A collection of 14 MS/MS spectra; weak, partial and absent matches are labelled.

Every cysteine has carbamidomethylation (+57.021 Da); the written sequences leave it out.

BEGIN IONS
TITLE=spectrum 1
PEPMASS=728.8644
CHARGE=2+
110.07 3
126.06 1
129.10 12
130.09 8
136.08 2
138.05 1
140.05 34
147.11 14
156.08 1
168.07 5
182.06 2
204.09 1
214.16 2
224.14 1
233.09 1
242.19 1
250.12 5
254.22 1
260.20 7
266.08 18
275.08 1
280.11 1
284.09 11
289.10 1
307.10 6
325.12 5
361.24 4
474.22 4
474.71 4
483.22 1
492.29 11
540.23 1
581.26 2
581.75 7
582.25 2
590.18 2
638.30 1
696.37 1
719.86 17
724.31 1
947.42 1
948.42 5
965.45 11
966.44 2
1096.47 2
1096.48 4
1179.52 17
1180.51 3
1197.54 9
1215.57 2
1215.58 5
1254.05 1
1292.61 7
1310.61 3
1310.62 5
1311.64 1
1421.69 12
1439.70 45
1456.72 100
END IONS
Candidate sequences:
  QLHERGEDMTLK (confidence 90%)
Identified fragments: 1456.72 prec, 1179.52 b10-18, 719.86 prec-18^2+, 147.11 y1, 129.10 y1-18, 965.45 b8, 492.29 y4, 1197.54 b10, 130.09 y1-17, 260.20 y2, 1292.61 b11-18, 1215.58 y10, 948.42 b8-17, 1310.62 b11, 1096.48 b9, 474.71 b8-17^2+, 474.22 b8-18^2+, 361.24 y3, 1180.51 b10-17, 110.07 immonium H, 214.16 a2, 483.22 b8^2+, 224.14 b2-18, 1311.64 y11-17, 540.23 b9-17^2+, 242.19 y2-18

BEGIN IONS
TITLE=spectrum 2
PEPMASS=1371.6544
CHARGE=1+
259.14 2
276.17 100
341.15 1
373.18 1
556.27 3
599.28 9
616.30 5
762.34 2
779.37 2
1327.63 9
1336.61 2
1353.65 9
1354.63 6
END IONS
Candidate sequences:
  LQYSTYPAGDTR (confidence 90%)
Identified fragments: 276.17 y2, 599.28 y6-17, 1353.65 prec-18, 1354.63 prec-17, 616.30 y6, 779.37 y7, 762.34 y7-17, 373.18 y3-18, 341.15 internal PAGD

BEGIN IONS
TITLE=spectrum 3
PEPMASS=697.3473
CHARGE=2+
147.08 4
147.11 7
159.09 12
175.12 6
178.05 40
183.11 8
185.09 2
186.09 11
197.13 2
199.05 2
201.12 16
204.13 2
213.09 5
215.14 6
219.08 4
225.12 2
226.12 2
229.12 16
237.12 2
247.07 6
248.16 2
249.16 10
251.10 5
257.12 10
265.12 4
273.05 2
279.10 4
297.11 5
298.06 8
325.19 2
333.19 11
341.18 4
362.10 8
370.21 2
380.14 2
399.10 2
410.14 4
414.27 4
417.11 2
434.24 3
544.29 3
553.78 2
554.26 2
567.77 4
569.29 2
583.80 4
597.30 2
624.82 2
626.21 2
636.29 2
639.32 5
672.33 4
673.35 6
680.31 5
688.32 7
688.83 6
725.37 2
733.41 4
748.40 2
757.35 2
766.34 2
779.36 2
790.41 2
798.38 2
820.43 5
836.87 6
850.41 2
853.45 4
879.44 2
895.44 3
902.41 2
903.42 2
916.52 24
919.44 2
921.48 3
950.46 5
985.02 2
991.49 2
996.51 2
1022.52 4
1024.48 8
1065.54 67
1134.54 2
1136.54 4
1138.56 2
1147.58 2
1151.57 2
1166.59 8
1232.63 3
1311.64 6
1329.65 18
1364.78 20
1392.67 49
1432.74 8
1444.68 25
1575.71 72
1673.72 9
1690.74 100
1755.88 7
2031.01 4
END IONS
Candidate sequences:
  ANALEDVHHFIQ (confidence 90%)
Identified fragments: 186.09 b2, 257.12 b3, 1024.48 y8, 688.83 prec-17^2+, 147.08 y1, 567.77 b10^2+, 544.29 y4, 895.44 y7, 1134.54 b10, 569.29 y9^2+, 850.41 b8, 370.21 b4

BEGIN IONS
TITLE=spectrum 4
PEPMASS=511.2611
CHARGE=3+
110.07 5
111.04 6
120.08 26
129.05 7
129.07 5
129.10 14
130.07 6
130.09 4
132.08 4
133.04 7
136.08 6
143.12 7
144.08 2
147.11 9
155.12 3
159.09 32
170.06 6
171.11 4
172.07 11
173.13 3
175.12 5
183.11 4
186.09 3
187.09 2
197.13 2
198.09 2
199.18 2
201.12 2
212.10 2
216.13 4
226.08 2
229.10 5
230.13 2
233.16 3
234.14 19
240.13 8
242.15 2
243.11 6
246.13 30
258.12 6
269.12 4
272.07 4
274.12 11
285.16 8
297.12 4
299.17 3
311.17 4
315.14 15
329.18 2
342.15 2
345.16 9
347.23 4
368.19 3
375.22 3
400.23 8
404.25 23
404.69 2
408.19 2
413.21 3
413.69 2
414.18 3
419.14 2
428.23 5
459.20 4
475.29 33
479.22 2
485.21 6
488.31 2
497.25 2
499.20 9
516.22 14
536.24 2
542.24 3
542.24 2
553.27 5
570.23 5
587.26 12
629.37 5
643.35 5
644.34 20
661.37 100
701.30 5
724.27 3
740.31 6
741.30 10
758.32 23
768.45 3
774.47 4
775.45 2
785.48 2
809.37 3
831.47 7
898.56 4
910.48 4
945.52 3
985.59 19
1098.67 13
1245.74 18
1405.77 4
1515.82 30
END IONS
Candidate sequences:
  CLANGANGIWAGLSK (confidence 99%)
Identified fragments: 661.37 y6, 475.29 y5, 159.09 immonium W, 246.13 a2, 758.32 b8, 404.25 y4, 644.34 y6-17, 234.14 y2, 315.14 internal WAG, 516.22 b5, 129.10 y1-18, 587.26 b6, 274.12 b2, 172.07 internal NG, 741.30 b8-17, 345.16 b3, 147.11 y1, 499.20 b5-17, 285.16 internal NGI, 831.47 y8, 143.12 internal GI-28, 133.04 a1, 740.31 b8-18, 258.12 internal WA, 243.11 internal ANG, 129.07 internal GA, 643.35 y6-18, 570.23 b6-17, 701.30 b7, 428.23 internal GIWA, 347.23 y3, 216.13 y2-18, 183.11 internal LS-18, 130.09 y1-17, 459.20 b4, 171.11 internal GI, 299.17 internal LAN, 173.13 internal LS-28, 186.09 internal AN, 945.52 y9, 230.13 internal WA-28, 144.08 internal NG-28, 329.18 internal AGLS, 242.15 internal AGL, 201.12 internal LS

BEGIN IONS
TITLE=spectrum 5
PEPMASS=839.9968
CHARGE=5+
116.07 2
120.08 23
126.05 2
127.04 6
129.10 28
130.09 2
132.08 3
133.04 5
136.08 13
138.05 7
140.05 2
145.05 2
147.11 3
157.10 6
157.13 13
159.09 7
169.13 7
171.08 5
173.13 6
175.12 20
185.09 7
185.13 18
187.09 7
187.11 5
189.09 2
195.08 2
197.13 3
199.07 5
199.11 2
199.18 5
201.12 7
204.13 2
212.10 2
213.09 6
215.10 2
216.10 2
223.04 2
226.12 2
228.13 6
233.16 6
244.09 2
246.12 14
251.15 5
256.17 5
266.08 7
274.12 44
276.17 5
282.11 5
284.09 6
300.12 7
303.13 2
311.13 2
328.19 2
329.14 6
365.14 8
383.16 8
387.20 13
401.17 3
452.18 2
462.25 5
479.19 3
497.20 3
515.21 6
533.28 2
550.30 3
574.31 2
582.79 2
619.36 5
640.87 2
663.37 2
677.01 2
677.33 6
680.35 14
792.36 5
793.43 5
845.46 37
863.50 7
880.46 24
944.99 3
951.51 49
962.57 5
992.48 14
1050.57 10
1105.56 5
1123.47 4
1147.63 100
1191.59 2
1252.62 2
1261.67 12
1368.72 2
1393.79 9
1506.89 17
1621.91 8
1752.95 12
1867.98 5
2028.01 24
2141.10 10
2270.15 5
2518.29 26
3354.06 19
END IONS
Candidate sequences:
  SWIFPSGSPSSGEAEHLMTEVDKNKDNFLTVDEIMER (confidence 60%)
Identified fragments: 274.12 b2, 120.08 immonium F, 175.12 y1, 246.12 a2, 992.48 y8, 387.20 b3, 159.09 immonium W, 677.33 y5, 792.36 y6, 1105.56 y9, 1252.62 y10

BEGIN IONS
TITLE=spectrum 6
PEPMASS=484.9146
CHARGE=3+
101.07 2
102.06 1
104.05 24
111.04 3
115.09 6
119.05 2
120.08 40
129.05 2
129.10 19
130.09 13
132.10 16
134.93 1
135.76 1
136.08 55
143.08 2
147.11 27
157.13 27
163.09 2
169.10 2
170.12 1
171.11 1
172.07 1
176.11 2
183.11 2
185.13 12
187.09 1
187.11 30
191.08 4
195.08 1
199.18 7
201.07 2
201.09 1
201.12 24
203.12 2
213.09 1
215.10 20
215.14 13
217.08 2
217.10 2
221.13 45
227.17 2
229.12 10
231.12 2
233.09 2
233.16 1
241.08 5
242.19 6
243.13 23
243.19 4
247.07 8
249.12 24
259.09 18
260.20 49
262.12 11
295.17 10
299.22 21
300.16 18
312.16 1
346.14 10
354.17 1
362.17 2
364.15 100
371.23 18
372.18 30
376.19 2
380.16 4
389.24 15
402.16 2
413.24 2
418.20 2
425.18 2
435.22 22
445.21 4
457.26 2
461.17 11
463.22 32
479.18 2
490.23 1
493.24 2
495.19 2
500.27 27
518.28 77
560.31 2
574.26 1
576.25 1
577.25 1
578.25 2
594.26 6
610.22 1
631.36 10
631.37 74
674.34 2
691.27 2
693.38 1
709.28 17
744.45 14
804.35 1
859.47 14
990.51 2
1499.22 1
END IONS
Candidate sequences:
  TFDVMDIIEELK (confidence 99%)
Identified fragments: 364.15 b3, 518.28 y4, 631.37 y5, 260.20 y2, 221.13 a2, 120.08 immonium F, 463.22 b4, 187.11 internal DV-28, 372.18 internal IEE, 147.11 y1, 500.27 y4-18, 249.12 b2, 104.05 immonium M, 201.12 internal DI-28, 243.13 internal IE, 435.22 a4, 215.10 internal DV, 129.10 y1-18, 371.23 y3-18, 259.09 internal EE, 709.28 b6, 389.24 y3, 744.45 y6, 859.47 y7, 130.09 y1-17, 215.14 internal IE-28, 461.17 internal DVMD, 346.14 b3-18, 229.12 internal DI, 247.07 internal MD, 199.18 internal II-28, 242.19 y2-18, 594.26 b5, 241.08 internal EE-18, 445.21 b4-18, 231.12 b2-18, 691.27 b6-18, 362.17 internal FDV, 227.17 internal II, 990.51 y8, 354.17 internal IEE-18, 804.35 b7-18, 576.25 b5-18, 102.06 immonium E

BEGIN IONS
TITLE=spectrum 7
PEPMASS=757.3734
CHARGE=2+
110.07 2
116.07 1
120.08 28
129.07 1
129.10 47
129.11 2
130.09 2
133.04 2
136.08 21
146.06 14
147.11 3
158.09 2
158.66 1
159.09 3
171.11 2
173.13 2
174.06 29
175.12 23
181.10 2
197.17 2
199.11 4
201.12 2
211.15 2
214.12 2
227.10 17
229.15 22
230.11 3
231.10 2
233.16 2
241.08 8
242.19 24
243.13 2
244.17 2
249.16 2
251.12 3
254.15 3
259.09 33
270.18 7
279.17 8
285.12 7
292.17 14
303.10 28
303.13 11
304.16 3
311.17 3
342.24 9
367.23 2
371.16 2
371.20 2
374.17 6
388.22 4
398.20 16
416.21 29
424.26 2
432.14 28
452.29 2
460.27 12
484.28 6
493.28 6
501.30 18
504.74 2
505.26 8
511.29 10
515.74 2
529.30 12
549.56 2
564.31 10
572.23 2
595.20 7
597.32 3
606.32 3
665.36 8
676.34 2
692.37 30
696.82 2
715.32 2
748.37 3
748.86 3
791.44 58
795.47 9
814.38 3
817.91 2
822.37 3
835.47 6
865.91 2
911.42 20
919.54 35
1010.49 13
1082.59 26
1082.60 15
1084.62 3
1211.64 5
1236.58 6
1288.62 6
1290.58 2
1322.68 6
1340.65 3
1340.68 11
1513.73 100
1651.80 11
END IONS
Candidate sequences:
  (+42.01)-MEEYKVQFLER (confidence 99%)
Identified fragments: 1513.73 prec, 791.44 y6, 919.54 y7, 692.37 y5, 174.06 b1, 432.14 b3, 120.08 immonium F, 303.10 b2, 175.12 y1, 136.08 immonium Y, 1082.60 y8, 146.06 a1, 460.27 y7^2+, 1340.68 y10, 564.31 y4, 595.20 b4, 1322.68 y10-18, 1211.64 y9, 822.37 b6, 597.32 y9-18^2+, 304.16 y2, 748.86 prec-17^2+, 748.37 prec-18^2+, 129.11 immonium R, 158.09 y1-17

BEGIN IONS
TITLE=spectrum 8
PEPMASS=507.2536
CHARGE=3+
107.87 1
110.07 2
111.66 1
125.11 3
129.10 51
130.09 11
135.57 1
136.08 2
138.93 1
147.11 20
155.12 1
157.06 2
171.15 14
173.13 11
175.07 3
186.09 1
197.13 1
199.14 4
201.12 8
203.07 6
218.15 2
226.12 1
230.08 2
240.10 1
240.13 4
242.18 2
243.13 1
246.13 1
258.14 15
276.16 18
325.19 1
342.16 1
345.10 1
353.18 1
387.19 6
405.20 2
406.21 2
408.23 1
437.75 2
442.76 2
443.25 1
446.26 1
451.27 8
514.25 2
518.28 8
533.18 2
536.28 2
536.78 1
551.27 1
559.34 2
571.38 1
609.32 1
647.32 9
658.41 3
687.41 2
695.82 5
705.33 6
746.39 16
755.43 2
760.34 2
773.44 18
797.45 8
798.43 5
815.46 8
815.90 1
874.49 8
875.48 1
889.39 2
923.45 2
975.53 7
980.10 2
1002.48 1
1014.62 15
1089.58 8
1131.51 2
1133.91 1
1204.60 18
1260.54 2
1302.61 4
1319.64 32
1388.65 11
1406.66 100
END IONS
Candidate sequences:
  LSDDNTKVELEEK (confidence 99%)
Identified fragments: 1406.66 y12, 129.10 y1-18, 1319.64 y11, 147.11 y1, 276.16 y2, 1204.60 y10, 746.39 y6, 258.14 y2-18, 1388.65 y12-18, 173.13 a2, 130.09 y1-17, 647.32 y5, 518.28 y4, 201.12 b2, 874.49 y7, 1089.58 y9, 975.53 y8, 203.07 internal SD, 387.19 y3-18, 1302.61 y11-17, 175.07 internal SD-28, 405.20 y3, 437.75 y7^2+, 230.08 internal DN, 536.28 y9-18^2+, 536.78 y9-17^2+, 1002.48 b9, 243.13 internal EL, 345.10 internal DDN

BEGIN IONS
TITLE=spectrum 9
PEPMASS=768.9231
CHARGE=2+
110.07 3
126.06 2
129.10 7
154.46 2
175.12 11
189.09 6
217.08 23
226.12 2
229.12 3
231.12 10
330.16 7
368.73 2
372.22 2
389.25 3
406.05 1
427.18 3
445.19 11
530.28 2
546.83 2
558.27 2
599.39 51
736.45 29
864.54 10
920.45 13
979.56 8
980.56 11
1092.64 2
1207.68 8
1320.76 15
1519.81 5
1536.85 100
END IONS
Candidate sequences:
  SELDIDKHPLTIR (confidence 99%)
Identified fragments: 599.39 y5, 736.45 y6, 217.08 b2, 1320.76 y11, 920.45 b8-18, 445.19 b4, 175.12 y1, 864.54 y7, 979.56 y8, 1207.68 y10, 330.16 b3, 189.09 a2, 110.07 immonium H, 427.18 b4-18, 229.12 internal LD, 389.25 y3, 368.73 y6^2+, 558.27 b5, 372.22 y3-17, 546.83 y9^2+, 1092.64 y9, 530.28 a5

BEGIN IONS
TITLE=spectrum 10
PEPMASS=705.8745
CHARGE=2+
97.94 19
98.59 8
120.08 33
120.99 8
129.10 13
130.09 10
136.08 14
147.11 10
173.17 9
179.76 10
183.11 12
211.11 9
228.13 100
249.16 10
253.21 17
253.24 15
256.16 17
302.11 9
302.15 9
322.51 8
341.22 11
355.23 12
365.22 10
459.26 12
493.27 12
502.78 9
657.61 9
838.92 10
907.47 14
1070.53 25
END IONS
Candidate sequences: no peptide assigned

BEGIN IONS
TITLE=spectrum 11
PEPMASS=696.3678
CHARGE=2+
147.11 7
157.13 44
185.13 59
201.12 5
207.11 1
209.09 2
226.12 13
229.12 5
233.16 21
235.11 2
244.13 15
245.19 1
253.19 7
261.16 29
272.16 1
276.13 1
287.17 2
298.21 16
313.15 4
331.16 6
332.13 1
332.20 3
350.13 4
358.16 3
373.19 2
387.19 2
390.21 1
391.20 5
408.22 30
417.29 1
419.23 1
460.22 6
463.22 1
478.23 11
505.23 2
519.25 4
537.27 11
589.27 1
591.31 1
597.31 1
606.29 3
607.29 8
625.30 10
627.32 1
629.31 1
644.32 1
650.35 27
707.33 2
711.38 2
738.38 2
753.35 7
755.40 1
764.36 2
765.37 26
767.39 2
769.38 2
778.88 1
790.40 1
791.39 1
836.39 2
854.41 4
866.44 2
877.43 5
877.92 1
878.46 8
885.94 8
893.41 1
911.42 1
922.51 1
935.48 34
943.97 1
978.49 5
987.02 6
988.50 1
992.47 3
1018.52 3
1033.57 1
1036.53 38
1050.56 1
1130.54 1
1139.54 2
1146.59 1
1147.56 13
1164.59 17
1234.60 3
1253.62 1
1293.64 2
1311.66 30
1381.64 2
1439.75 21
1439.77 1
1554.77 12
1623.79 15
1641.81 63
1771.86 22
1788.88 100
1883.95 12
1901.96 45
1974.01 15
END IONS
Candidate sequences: no peptide assigned

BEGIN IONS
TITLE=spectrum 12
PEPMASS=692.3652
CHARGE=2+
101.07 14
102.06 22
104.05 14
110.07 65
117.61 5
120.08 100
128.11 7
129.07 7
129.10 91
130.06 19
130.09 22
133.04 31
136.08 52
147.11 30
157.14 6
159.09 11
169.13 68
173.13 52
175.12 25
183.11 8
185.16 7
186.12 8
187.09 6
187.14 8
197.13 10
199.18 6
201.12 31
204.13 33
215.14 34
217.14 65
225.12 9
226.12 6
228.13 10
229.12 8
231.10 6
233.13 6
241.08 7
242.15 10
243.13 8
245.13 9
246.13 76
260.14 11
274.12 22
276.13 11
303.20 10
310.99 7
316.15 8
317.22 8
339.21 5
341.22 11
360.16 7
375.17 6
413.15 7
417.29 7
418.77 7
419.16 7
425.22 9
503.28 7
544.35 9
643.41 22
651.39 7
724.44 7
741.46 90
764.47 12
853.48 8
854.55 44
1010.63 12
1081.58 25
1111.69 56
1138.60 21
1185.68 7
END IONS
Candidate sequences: unidentified

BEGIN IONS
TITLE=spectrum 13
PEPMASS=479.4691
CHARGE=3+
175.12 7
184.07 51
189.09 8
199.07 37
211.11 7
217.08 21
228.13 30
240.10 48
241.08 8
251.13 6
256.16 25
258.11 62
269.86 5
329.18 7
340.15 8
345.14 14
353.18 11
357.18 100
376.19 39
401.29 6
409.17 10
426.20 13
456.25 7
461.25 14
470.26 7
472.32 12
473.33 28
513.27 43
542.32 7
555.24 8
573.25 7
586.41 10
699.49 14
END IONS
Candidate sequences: unassigned

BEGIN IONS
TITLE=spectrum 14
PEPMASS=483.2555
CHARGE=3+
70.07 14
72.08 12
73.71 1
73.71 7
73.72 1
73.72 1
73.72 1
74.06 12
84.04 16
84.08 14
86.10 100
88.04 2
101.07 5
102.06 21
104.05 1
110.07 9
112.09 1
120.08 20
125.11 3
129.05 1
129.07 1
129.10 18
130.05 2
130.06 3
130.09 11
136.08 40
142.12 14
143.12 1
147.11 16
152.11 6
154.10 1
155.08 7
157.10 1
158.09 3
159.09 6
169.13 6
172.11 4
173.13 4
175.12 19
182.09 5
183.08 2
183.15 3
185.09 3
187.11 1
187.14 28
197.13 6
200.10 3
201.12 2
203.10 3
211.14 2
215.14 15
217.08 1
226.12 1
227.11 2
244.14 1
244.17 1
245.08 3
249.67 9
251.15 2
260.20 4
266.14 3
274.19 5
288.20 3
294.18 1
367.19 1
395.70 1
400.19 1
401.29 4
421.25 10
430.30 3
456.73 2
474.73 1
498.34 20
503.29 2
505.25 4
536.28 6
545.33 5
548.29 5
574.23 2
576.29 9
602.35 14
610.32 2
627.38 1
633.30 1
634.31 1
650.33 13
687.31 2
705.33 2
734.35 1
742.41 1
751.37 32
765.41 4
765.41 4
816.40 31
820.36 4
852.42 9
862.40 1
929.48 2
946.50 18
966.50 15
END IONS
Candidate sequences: unknown

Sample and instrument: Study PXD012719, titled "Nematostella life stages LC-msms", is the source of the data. The sample originates from Nematostella vectensis. The proteins underwent trypsin digestion. Acquisition instrument: Q Exactive. The software merged each recognised isotope cluster into one peak at charge 1.